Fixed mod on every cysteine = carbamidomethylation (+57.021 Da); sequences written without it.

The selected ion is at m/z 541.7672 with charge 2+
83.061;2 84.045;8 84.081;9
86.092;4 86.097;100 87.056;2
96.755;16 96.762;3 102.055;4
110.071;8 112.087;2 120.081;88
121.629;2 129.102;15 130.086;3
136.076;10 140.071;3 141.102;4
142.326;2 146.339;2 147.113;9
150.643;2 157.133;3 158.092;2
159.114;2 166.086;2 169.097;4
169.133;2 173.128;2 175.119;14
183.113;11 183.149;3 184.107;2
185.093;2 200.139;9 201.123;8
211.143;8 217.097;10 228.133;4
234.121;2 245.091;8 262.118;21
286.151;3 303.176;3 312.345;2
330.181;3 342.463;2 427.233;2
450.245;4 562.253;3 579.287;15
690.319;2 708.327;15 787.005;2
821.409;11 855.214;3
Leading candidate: FNLEEFQR
Estimated probability: 99%
Molecular formula: C49H71N13O15; Calculated mass: 1081.5193 Da; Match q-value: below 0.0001
Annotation:
84.045 imm. E-H2O
86.097 imm. L/I
87.056 imm. N
102.055 imm. E
112.087 imm. R-NH3
120.081 imm. F
158.092 y1-NH3
175.119 y1
200.139 internal NL-CO
228.133 internal NL
234.121 a2
245.091 b2-NH3
262.118 b2
286.151 y2-NH3
303.176 y2
450.245 y3
579.287 y4
690.319 y5-H2O
708.327 y5
821.409 y6

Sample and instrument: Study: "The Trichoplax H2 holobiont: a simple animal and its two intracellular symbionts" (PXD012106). Taxon: Trichoplax sp. H2. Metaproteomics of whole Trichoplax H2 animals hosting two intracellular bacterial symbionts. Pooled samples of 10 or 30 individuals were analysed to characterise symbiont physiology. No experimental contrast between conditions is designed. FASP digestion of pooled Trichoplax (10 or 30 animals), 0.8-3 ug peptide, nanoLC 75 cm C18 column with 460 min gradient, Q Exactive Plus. The sample: material: whole animals. Cleaved with trypsin. Peptides were fragmented with HCD.